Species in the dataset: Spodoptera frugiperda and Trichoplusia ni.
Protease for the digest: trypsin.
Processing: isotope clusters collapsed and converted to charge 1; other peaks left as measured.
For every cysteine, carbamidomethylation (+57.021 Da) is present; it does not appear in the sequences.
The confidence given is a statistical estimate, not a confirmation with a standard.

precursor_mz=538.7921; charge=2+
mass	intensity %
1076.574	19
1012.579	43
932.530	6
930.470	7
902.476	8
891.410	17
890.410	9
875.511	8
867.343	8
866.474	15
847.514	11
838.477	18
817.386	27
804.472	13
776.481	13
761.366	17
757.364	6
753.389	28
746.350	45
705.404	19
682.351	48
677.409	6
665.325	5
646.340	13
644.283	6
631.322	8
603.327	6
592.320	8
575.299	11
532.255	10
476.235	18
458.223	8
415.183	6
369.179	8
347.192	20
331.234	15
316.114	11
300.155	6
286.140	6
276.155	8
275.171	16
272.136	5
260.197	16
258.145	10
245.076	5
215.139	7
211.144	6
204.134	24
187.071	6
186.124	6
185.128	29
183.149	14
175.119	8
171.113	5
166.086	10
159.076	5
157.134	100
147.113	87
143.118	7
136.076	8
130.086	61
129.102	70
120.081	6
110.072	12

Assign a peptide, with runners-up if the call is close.
RDM[+15.9949]LVDALK [0.99]

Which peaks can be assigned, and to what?
y1-H2O+ = 129.102; y1-NH3+ = 130.086; y1+ = 147.113; y2+ = 260.197; b2+ = 272.136; int VDA = 286.140; int DAL = 300.155; y3+ = 331.234; b4+ = 532.255; a5+ = 603.327; b5+ = 631.322; b6-CH4SO+ = 682.351; b6+ = 746.350; b7-CH4SO+ = 753.389; b7+ = 817.386; b8-CH4SO+ = 866.474; a8+ = 902.476; b8+ = 930.470; prec+ = 1076.574

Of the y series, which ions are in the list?
y1, y2 and y3.

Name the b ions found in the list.
b2, b4, b5, b6, b7 and b8.

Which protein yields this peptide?
Kynurenine aminotransferase isoform X1 (LOC118262534, A0A9R0EF31, Spodoptera frugiperda), residues 356 to 364; number of other genes with the same peptide: 1.

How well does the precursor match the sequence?
Since the calculated m/z is 538.7921, the error works out to +0.1 ppm.